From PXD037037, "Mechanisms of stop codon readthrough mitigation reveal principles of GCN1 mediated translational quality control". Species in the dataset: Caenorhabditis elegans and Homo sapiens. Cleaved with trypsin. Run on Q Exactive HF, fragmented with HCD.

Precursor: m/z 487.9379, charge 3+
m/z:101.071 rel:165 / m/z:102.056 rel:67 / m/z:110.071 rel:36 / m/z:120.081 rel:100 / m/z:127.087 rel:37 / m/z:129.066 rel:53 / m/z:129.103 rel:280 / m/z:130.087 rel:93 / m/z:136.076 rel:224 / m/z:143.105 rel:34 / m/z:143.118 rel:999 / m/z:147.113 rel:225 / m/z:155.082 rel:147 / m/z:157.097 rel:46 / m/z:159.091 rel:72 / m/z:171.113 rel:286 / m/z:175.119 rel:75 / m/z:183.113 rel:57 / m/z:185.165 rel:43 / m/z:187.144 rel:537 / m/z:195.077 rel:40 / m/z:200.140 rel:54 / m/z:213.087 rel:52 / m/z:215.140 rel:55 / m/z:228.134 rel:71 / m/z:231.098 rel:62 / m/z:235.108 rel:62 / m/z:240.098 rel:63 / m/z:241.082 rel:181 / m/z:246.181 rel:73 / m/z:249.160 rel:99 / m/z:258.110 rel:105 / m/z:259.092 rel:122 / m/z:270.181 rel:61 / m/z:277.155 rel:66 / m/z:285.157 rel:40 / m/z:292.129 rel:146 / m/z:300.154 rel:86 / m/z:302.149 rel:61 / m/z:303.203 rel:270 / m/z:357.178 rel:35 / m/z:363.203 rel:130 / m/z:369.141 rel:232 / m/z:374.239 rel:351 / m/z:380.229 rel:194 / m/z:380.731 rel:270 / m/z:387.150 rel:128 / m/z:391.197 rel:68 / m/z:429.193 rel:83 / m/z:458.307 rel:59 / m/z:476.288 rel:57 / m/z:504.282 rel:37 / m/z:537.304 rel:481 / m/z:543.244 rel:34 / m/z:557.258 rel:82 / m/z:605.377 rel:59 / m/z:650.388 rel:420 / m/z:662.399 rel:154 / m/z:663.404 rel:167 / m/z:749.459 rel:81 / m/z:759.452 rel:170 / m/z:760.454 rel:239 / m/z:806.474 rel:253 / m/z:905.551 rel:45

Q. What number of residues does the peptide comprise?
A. Length: 14 residues.

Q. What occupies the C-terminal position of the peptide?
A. K (lysine).

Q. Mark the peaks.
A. 147.113 -> y1; 246.181 -> y2; 303.203 -> y3; 374.239 -> y4; 537.304 -> y5; 650.388 -> y6; 749.459 -> y7; 806.474 -> y8; 905.551 -> y9; 171.113 -> b2; 300.154 -> b3; 429.193 -> b4; 557.258 -> b5; 129.103 -> y1-H2O; 130.087 -> y1-NH3; 143.118 -> a2; 129.066 -> int. AG; 157.097 -> int. VG; 200.140 -> int. QV-CO; 228.134 -> int. QV; 231.098 -> int. EE-CO; 235.108 -> int. YA; 240.098 -> int. EQ-H2O; 241.082 -> int. EE-H2O; 249.160 -> int. IY-CO; 258.110 -> int. EQ; 259.092 -> int. EE; 270.181 -> int. GVI; 277.155 -> int. IY; 285.157 -> int. QVG; 292.129 -> int. YAG; 357.178 -> int. EQV; 369.141 -> int. EEQ-H2O; 387.150 -> int. EEQ; 391.197 -> int. YAGV; 101.071 -> Q immonium; 102.056 -> E immonium; 136.076 -> Y immonium

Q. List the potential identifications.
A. GIEEQVGVIYAGVK, 0.99

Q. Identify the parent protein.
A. ATP synthase subunit alpha, mitochondrial (atp-1, Q9XXK1, Caenorhabditis elegans), residues 465 to 478.

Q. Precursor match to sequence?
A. That is an error of +3.0 ppm, since the calculated m/z is 487.9364.